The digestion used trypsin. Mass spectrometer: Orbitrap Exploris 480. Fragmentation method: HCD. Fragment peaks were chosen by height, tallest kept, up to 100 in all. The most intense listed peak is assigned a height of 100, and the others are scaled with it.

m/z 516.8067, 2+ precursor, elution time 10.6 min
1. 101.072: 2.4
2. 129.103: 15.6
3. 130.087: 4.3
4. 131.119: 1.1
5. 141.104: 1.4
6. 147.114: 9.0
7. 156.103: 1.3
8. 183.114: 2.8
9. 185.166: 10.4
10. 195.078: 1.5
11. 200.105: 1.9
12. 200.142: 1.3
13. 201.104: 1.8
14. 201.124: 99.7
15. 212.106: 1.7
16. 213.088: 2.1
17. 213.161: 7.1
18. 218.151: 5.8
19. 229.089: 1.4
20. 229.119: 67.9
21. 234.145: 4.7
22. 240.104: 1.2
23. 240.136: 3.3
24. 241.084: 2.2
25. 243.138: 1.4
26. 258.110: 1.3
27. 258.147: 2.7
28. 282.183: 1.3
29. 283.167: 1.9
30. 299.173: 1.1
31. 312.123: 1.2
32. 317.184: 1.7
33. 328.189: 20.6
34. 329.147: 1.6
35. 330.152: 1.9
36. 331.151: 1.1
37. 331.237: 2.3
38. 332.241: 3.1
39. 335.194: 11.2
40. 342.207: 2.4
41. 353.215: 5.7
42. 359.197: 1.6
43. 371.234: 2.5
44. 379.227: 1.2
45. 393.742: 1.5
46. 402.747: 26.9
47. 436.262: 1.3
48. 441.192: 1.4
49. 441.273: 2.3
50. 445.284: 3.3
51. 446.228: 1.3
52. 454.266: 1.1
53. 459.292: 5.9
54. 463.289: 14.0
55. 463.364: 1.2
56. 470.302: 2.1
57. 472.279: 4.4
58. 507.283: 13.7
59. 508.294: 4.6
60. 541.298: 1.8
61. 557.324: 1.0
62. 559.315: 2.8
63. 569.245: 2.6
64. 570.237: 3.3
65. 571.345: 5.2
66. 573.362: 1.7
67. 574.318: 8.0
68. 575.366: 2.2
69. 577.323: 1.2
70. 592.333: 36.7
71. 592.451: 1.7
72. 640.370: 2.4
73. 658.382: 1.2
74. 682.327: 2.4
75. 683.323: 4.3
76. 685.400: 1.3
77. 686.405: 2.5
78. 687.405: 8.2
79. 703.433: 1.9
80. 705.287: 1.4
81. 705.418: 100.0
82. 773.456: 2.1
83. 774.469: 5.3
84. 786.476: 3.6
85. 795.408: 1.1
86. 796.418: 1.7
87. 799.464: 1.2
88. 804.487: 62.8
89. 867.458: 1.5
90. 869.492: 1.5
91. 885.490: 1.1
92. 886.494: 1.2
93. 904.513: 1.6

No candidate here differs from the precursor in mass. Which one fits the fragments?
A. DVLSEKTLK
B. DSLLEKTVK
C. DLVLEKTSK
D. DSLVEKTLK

C = DLVLEKTSK. Number of matched b and y ions: 6 for A, 3 for B, 15 for C and 3 for D.

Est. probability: 99%
Labelled peaks: y1-18 129.10, y1-17 130.09, y1 147.11, internal-LV-28 185.17, a2 201.12, internal-LV 213.16, b2 229.12, y2 234.15, internal-EK-18 240.14, internal-EK 258.15, y3-18 317.18, b3 328.19, y3 335.19, internal-VLE 342.21, y6^2 353.22, internal-EKT 359.20, internal-LEK 371.23, y7-18^2 393.74, y7^2 402.75, b4 441.27, y4-18 445.28, internal-EKTS 446.23, y8^2 459.29, y4 463.29, internal-VLEK 470.30, internal-LEKT 472.28, parent-17^2 508.29, y5-18 574.32, y5 592.33, y6-18 687.41, y6 705.42, y7-18 786.48, b7 799.46, y7 804.49, b8 886.49